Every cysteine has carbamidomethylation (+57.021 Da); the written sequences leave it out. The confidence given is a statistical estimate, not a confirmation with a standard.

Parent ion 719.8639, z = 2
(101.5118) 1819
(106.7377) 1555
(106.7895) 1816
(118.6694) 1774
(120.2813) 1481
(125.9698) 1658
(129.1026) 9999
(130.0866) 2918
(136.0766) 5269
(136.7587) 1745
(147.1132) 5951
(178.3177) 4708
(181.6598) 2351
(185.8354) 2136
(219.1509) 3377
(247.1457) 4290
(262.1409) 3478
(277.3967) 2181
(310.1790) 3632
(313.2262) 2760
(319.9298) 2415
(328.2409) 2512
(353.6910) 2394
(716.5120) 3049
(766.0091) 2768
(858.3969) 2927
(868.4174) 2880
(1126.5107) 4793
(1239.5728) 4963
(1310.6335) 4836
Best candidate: KALEETNYDLDK
Confidence in the match: almost certain, 99%
Competing matches: n/a
Formula: C62H99N15O24
Precursor error: +10.1 ppm
Bond coverage: 6 of 11
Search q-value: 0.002
Stretches of unproven order: T6-L10
Matched peaks:
129.1026	y1-18
130.0866	y1-17
136.0766	imm Y
147.1132	y1
262.1409	y2
313.2262	b3
868.4174	y7
1126.5107	y9
1239.5728	y10
1310.6335	y11

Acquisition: Cleavage enzyme: trypsin. Setup: Orbitrap Fusion Lumos, HCD.